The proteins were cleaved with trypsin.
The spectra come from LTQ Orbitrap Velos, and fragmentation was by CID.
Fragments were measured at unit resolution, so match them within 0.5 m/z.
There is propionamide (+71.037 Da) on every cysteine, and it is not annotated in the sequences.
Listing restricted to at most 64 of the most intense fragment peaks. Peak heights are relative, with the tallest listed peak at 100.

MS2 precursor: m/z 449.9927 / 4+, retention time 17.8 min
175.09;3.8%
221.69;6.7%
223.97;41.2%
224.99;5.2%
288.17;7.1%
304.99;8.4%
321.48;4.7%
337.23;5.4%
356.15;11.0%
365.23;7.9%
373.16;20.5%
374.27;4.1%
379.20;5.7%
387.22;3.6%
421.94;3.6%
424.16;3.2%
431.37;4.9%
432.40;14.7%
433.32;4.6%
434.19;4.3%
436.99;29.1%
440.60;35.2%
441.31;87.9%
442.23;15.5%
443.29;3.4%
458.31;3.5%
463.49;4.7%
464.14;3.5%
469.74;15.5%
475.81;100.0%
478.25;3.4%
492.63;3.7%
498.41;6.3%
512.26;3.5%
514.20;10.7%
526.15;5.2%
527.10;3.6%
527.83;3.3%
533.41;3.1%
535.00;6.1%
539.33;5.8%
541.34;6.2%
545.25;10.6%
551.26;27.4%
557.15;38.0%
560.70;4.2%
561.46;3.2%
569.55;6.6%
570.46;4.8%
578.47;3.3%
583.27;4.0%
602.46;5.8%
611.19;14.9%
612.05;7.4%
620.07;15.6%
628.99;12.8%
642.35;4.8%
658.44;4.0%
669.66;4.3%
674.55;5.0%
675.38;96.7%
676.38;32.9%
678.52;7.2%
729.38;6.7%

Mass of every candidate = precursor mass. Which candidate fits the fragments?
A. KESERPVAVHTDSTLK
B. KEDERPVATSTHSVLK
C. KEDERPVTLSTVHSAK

C. The b and y ions that match come to 7 for A, 13 for B and 24 for C.

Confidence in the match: 0.99
Peak identities: y13(3+) = 475.81; y15(3+) = 557.15; b15(3+) or y15-H2O(3+) = 551.26; b3 = 373.16; b11-H2O(2+) = 620.07; b11(2+) = 628.99; b3-NH3 = 356.15; y14(3+) = 514.20; y3 = 304.99; y7 = 729.38; y5 = 541.34; y6 = 642.35; b3 M+1 = 374.27; b5 = 658.44